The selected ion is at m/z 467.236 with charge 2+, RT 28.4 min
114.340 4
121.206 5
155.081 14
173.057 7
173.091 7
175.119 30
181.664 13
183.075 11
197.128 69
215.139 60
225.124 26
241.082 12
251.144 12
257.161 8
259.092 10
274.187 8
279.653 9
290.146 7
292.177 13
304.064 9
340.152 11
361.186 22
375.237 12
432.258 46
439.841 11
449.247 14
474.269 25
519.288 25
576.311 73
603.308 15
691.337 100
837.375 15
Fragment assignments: y7 691.337, y6 576.311, a2 215.139, y4 432.258, y1 175.119, b2-H2O 225.124, y5 519.288, y3 375.237, y5-H2O^2+ 251.144, b3-H2O 340.152, y6-H2O^2+ 279.653, y2 274.187, y2-NH3 257.161, DG internal 173.057
Matches:
- ELDGSGTVR, 0.99
Modified residues: none | Chemical formula: C37H64N12O16 | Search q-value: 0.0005 | Protein match: Uncharacterized protein Rv0088 (Rv0088, P9WM73) | Position in protein: 103-111 | Measured neutral mass: 932.457 Da | Order taken from the database: E1-L2

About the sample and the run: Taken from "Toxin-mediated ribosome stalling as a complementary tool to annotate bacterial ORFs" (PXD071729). Sample organism: Mycobacterium tuberculosis H37Rv. Peptides were generated by digestion with trypsin. Instrument | Orbitrap Eclipse.